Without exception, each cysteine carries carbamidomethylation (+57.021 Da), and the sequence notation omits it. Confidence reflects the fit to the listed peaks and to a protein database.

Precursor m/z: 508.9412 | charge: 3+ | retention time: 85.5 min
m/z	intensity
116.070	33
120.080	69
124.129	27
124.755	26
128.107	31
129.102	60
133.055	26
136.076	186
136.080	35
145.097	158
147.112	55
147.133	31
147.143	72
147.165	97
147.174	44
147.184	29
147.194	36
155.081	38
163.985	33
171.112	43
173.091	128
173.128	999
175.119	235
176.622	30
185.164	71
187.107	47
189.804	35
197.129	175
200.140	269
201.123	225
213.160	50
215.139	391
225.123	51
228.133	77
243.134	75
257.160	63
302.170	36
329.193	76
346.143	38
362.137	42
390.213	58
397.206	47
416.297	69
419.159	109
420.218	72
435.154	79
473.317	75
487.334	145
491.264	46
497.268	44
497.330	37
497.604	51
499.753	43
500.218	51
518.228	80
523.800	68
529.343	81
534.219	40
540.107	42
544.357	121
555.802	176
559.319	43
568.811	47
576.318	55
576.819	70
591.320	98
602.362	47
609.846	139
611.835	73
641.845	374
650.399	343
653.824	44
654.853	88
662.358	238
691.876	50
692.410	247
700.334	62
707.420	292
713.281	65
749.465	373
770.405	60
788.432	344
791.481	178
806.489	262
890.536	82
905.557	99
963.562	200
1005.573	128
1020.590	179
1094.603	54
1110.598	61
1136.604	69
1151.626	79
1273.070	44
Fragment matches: none made
Top hit: no peptide assigned
Measured neutral mass: 1523.802 Da

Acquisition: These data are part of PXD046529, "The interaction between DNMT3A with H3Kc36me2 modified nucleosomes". Species of origin: Homo sapiens. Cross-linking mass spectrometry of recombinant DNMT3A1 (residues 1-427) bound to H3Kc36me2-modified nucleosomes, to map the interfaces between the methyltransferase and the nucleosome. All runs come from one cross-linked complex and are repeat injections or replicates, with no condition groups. Sample conditions: material: recombinant DNMT3A1 (1-427) in complex with H3Kc36me2 nucleosomes; treatment: EDC/sulfo-NHS cross-linking; extract: gel bands above DNMT3A1 1-427, tryptic digest. Enzyme: trypsin. Instrument used: Orbitrap Fusion Lumos.